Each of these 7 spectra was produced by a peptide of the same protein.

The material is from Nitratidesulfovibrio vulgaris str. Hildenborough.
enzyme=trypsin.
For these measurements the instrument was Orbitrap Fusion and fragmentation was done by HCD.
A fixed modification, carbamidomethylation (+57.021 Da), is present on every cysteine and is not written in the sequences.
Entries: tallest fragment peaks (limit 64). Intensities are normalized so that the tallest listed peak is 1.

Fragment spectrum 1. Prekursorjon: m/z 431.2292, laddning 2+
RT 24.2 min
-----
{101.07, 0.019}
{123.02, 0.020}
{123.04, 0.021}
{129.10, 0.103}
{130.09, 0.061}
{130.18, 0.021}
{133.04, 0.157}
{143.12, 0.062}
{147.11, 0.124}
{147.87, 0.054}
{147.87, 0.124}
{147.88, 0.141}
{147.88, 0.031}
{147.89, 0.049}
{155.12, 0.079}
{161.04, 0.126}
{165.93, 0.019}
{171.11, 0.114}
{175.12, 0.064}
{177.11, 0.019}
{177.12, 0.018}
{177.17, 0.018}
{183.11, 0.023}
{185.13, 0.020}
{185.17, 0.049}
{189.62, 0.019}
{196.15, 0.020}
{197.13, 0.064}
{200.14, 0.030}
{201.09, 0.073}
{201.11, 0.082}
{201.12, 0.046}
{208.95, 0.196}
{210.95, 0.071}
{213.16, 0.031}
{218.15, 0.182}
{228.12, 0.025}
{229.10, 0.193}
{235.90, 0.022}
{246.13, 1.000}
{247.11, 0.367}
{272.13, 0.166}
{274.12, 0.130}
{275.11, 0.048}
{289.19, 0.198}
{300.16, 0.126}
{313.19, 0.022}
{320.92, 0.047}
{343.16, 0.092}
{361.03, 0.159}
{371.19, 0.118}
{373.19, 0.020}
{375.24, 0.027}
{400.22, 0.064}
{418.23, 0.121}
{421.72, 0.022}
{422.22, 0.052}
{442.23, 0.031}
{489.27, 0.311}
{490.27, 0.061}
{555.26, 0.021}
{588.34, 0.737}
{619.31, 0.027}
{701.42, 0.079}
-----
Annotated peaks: 129.10 = y1-H2O+; 130.09 = y1-NH3+; 133.04 = a1+; 143.12 = internal VA-CO; 147.11 = y1+; 171.11 = internal VA; 185.17 = internal IV-CO; 200.14 = y2-H2O+; 201.09 = internal AE; 201.11 = y4-NH3++; 201.12 = y2-NH3+; 213.16 = internal IV; 218.15 = y2+; 246.13 = a2+; 272.13 = internal AEA; 274.12 = b2+; 289.19 = y3+; 300.16 = internal VAE; 343.16 = internal AEAA; 371.19 = internal VAEA; 373.19 = b3+; 400.22 = y4-H2O+; 418.23 = y4+; 422.22 = p-H2O++; 489.27 = y5+; 555.26 = b5-H2O+; 588.34 = y6+; 701.42 = y7+
First choice: CIVAEAAK
Confidence in the match: near certain

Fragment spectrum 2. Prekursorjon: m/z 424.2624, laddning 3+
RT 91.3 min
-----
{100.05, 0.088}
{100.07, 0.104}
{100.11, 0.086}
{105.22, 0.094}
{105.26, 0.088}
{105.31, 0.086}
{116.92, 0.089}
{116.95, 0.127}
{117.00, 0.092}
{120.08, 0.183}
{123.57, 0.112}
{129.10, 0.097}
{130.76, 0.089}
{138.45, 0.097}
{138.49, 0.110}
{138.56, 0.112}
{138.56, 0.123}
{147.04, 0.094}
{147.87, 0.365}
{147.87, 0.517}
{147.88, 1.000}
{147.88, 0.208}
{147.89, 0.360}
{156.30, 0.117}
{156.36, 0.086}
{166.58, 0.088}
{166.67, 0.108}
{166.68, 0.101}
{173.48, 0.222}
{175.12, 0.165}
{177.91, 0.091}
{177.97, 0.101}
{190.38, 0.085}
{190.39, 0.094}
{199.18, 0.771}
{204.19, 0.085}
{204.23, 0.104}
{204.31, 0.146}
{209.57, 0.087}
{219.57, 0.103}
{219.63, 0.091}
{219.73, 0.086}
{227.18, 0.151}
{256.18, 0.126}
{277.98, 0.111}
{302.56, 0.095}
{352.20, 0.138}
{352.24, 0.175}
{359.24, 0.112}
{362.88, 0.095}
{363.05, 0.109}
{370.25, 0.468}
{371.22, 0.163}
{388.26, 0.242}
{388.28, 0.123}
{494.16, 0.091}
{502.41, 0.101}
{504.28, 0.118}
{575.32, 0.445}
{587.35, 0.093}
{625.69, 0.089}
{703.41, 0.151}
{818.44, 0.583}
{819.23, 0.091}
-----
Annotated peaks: 175.12 = y1+; 199.18 = a2+; 227.18 = b2+; 352.20 = y6++; 504.28 = y4+; 575.32 = y5+; 703.41 = y6+; 818.44 = y7+
First choice: ILLIDKASLER
Confidence in the match: near certain

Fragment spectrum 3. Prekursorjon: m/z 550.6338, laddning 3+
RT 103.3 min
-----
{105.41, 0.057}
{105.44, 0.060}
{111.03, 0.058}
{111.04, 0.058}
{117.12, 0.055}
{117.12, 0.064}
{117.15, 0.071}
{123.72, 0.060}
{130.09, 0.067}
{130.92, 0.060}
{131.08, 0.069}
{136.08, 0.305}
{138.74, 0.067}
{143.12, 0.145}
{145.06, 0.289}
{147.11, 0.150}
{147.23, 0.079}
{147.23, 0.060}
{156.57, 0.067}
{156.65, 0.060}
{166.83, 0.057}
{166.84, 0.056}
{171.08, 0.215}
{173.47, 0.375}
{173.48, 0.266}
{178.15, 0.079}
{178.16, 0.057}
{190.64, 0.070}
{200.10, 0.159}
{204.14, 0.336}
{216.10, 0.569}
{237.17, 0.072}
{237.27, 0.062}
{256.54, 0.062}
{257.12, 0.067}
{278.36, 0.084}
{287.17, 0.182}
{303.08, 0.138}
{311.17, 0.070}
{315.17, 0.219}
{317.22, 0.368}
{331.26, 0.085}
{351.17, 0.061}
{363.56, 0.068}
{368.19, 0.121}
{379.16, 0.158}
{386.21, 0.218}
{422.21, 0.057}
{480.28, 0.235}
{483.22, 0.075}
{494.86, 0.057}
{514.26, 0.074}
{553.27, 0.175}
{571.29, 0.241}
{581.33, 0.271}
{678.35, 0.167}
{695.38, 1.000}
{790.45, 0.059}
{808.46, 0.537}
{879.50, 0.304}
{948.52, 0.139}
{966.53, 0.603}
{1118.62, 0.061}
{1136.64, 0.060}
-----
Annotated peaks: 130.09 = y1-NH3+; 136.08 = imm Y; 145.06 = b2+; 147.11 = y1+; 200.10 = internal AQ; 204.14 = y2+; 216.10 = b3+; 257.12 = internal AQG; 287.17 = a4+; 315.17 = b4+; 317.22 = y3+; 368.19 = b5-H2O+; 379.16 = internal NTY; 386.21 = b5+; 480.28 = y4+; 514.26 = b6+; 553.27 = b7-H2O+; 571.29 = b7+; 581.33 = y5+; 678.35 = y6-NH3+; 695.38 = y6+; 790.45 = y7-H2O+; 808.46 = y7+; 879.50 = y8+; 948.52 = y9-H2O+; 966.53 = y9+; 1118.62 = y11-H2O+; 1136.64 = y11+
First choice: SGAVAQGLSAINTYLGK
Confidence in the match: near certain

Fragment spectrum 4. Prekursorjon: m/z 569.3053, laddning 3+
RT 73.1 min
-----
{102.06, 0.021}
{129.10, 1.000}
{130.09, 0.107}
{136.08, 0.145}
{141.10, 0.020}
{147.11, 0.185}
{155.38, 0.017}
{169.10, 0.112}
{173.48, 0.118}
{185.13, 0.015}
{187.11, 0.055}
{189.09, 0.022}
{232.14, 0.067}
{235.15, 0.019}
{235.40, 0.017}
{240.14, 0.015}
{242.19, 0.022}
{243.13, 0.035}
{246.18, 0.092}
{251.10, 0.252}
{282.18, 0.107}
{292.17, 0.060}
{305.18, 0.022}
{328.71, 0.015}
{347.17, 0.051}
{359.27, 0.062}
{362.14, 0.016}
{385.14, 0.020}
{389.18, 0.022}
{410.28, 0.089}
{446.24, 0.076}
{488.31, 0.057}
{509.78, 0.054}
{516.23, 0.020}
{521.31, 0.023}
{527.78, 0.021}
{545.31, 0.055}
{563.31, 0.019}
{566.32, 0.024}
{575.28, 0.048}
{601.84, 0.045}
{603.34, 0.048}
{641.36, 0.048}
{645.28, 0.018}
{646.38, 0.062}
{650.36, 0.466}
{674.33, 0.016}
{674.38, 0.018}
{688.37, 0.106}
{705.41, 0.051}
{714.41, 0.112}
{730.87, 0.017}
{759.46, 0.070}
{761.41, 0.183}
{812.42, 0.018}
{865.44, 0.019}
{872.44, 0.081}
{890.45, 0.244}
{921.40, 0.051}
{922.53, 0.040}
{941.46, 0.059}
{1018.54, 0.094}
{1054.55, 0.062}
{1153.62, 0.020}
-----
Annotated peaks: 102.06 = imm E; 129.10 = y1-H2O+; 130.09 = y1-NH3+; 136.08 = imm Y; 141.10 = internal PA-CO; 147.11 = y1+; 169.10 = internal PA; 185.13 = internal AI; 242.19 = internal IK; 243.13 = internal EL; 246.18 = y2+; 251.10 = a2+; 282.18 = internal PAI; 292.17 = internal YK; 359.27 = y3+; 389.18 = b3-H2O+; 410.28 = internal KPAI; 488.31 = y4+; 509.78 = y9++; 563.31 = p-H2O+++; 566.32 = y10++; 575.28 = b5+; 601.84 = y11++; 603.34 = y5+; 641.36 = y12-H2O++; 650.36 = y12++; 674.33 = b12++; 674.38 = y6+; 688.37 = b6+; 705.41 = y13-H2O++; 714.41 = y13++; 730.87 = b13++; 761.41 = y7+; 872.44 = y8-H2O+; 890.45 = y8+; 1018.54 = y9+
First choice: DYKPAIKESADELVK
Confidence in the match: near certain

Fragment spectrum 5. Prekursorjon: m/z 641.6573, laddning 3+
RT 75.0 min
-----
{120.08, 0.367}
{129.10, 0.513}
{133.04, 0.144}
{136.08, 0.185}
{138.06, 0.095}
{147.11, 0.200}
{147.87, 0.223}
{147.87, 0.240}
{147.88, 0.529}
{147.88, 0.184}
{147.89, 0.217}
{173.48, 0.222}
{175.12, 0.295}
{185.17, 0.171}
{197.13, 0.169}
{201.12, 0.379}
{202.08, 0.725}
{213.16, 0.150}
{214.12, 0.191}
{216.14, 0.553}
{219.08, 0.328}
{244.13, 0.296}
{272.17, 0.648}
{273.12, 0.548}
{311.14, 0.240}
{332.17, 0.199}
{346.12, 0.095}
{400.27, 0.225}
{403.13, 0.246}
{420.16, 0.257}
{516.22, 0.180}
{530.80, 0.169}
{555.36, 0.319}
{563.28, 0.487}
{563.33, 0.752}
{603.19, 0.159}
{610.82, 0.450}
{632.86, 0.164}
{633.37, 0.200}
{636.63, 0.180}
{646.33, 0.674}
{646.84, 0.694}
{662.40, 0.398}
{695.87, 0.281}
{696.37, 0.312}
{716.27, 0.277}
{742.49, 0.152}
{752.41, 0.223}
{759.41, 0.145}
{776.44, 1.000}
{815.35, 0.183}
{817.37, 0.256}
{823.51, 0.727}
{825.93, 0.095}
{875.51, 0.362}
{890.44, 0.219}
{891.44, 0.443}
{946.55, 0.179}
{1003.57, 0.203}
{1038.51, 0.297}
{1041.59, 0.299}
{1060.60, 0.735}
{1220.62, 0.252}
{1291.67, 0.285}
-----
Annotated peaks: 133.04 = imm C(cam); 136.08 = imm Y; 175.12 = y1+; 185.17 = internal LV-CO; 202.08 = b2+; 213.16 = internal LV; 214.12 = internal VN; 219.08 = internal AM(ox); 272.17 = y2+; 273.12 = b3+; 332.17 = internal AM(ox)L; 346.12 = internal ACGG; 400.27 = y3+; 403.13 = b4-NH3+; 420.16 = b4+; 530.80 = y10++; 563.33 = y4+; 610.82 = y11++; 646.33 = y12++; 646.84 = y12++ isotope; 662.40 = y5+; 695.87 = y13++; 696.37 = y13++ isotope; 752.41 = y14++; 759.41 = y6-NH3+; 776.44 = y6+; 825.93 = y15++; 875.51 = y7+; 946.55 = y8+; 1003.57 = y9+; 1060.60 = y10+; 1220.62 = y11+; 1291.67 = y12+
First choice: SNAM(ox)LVACGGAVNVYKPR
Confidence in the match: near certain

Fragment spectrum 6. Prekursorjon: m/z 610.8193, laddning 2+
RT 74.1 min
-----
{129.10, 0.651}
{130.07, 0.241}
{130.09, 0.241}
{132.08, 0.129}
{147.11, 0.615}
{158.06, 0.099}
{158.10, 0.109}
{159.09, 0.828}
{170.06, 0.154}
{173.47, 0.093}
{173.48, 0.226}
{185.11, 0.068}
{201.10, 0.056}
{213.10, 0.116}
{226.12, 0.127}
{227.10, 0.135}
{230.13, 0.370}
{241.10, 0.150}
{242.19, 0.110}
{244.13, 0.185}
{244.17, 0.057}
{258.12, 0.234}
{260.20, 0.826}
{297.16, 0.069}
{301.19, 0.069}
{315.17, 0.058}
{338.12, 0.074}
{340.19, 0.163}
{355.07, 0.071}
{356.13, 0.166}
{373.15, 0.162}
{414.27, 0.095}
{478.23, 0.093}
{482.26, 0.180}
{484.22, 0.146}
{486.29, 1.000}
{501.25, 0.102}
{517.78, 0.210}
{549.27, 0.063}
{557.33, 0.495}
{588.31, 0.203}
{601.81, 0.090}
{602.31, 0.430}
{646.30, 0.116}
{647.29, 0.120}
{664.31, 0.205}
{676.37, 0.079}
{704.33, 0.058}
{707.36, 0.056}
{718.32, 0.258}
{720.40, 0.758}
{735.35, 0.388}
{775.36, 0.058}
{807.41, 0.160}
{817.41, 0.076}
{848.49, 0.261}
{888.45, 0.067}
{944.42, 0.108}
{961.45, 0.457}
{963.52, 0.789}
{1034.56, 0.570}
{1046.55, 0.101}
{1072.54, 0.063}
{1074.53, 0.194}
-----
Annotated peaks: 129.10 = y1-H2O+; 130.09 = y1-NH3+; 147.11 = y1+; 159.09 = imm W; 227.10 = internal PE; 230.13 = a2+; 242.19 = y2-H2O+; 244.13 = internal DK; 258.12 = b2+; 260.20 = y2+; 315.17 = internal ADK; 340.19 = internal PEL; 373.15 = b3+; 478.23 = internal ADKY; 482.26 = y8++; 484.22 = b4-NH3+; 486.29 = y4+; 501.25 = b4+; 517.78 = y9++; 557.33 = y5+; 601.81 = p-H2O++; 602.31 = p-NH3++; 646.30 = b5-H2O+; 647.29 = b5-NH3+; 664.31 = b5+; 707.36 = a6+; 718.32 = b6-NH3+; 720.40 = y6+; 735.35 = b6+; 848.49 = y7+; 944.42 = b8-NH3+; 961.45 = b8+; 963.52 = y8+; 1034.56 = y9+; 1074.53 = b9+
First choice: WADKYAPELK
Confidence in the match: near certain

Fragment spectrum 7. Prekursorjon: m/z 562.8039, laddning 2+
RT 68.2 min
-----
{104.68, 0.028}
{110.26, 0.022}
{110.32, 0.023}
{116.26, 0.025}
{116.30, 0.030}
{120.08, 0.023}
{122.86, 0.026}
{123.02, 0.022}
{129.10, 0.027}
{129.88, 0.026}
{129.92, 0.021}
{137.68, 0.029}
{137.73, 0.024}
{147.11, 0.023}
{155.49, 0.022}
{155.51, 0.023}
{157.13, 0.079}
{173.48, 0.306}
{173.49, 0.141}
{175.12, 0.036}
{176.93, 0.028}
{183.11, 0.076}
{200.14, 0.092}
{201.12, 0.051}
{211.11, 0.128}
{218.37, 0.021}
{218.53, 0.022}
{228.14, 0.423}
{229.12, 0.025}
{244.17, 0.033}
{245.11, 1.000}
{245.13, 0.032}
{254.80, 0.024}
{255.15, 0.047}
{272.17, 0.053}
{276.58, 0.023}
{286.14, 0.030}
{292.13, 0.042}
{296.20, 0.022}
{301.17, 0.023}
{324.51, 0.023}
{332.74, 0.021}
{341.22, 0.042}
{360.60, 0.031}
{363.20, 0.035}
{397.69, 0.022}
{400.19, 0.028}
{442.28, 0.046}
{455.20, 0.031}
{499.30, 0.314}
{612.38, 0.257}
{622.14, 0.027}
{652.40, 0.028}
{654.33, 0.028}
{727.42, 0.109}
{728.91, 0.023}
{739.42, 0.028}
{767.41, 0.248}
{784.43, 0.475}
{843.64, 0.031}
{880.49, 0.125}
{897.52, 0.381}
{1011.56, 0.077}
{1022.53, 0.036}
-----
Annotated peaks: 183.11 = b2-NH3+; 200.14 = b2+; 245.11 = y2+; 363.20 = b3+; 455.20 = internal YYQ; 654.33 = b5+; 739.42 = a6+; 767.41 = b6+; 880.49 = b7+
First choice: KAYYQIIPE
Confidence in the match: near certain
Probable second peptide in the scan: LNLGDIGGIPR, 2+, precursor 562.82. Ions: 175.12 = y1+; 228.14 = b2+; 272.17 = y2+; 341.22 = b3+; 442.28 = y4+; 499.30 = y5+; 612.38 = y6+; 784.43 = y8+; 897.52 = y9+; 1011.56 = y10+

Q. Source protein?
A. Adenylyl-sulphate reductase, alpha subunit (aprA, Q72DT2).

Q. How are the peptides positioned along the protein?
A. WADKYAPELK (46-55), ILLIDKASLER (56-66), SGAVAQGLSAINTYLGK (67-83), CIVAEAAK (172-179), SNAMLVACGGAVNVYKPR (224-241), DYKPAIKESADELVK (495-509), KAYYQIIPE (656-664).

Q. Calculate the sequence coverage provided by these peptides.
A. Out of 664 residues, 88; that is 13%.